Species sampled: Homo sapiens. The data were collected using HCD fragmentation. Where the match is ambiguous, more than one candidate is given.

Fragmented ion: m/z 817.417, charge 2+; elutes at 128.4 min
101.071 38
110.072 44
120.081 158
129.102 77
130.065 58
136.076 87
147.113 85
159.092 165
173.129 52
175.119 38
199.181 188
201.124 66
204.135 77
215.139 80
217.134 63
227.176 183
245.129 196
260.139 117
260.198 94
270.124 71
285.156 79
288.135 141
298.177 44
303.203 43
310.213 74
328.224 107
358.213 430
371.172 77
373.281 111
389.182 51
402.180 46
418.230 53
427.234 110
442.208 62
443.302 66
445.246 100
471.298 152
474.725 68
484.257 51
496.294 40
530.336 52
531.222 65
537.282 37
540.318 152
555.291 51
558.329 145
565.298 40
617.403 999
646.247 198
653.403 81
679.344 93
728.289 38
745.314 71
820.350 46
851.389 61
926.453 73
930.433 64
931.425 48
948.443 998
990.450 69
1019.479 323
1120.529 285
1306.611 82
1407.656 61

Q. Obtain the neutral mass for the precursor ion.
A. 1632.819 Da, where the mass equals 2 times (m/z − 1.00728).

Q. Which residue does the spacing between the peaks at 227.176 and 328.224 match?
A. Delta = 101.048; match: threonine (T) (residue mass 101.048).

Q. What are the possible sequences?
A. ILTWTAPGDNFDVGK (99%)

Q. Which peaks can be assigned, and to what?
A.
120.081,immonium F
129.102,y_1-H2O
147.113,y_1
159.092,immonium W
199.181,a_2
204.135,y_2
215.139,LT internal
227.176,b_2
260.139,TW-CO internal
270.124,TW-H2O internal
288.135,TW internal
303.203,y_3
310.213,b_3-H2O
328.224,b_3
371.172,TWT-H2O internal
389.182,TWT internal
418.230,y_4
474.725,y_9^2
496.294,b_4-H2O
531.222,PGDNF internal
565.298,y_5
646.247,PGDNFD internal
679.344,y_6
851.389,y_8
930.433,y_9-H2O
931.425,y_9-NH3
948.443,y_9
1019.479,y_10
1120.529,y_11
1306.611,y_12
1407.656,y_13

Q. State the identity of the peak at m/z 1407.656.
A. m/z 1407.656 = y_13; the last 13 residues (TWTAPGDNFDVGK), charge 1+.